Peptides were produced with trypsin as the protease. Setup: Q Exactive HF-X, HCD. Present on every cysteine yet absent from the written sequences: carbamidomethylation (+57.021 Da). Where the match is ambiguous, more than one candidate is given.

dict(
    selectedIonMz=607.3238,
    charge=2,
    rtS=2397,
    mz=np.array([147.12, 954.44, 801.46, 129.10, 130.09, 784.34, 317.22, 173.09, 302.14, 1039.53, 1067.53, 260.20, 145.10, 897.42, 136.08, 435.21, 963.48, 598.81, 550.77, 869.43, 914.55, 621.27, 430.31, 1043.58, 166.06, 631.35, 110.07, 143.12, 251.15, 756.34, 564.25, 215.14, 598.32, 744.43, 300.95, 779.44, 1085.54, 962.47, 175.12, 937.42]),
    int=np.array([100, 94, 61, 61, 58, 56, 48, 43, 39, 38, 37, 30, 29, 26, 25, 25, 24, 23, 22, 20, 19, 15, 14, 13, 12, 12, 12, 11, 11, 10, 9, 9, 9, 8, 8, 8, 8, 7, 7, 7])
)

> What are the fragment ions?
147.12 is y1 +K; 260.20 is y2 +L; 317.22 is y3 +G; 430.31 is y4 +L; 779.44 is y7 +EGY; 435.21 is b3 +RYD; 564.25 is b4 +E; 621.27 is b5 +G; 784.34 is b6 +Y; 897.42 is b7 +L; 954.44 is b8 +G; 1067.53 is b9 +L; 129.10 is y1-H2O; 130.09 is y1-NH3; 1039.53 is y9-H2O; 937.42 is b8-NH3; 756.34 is a6; 869.43 is a7; 598.81 is prec-NH3^2; 136.08 is imm(Y)

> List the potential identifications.
RYDEGYLGLK
ID confidence: high, 99%
Alternative assignments: n/a

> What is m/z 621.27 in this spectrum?
m/z 621.27 represents b5, namely the first 5 residues (RYDEG), charge 1+.

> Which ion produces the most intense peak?
Identity of m/z 147.12: y1 - the last residue (K), charge 1+.

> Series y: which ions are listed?
y1, y2, y3, y4 and y7.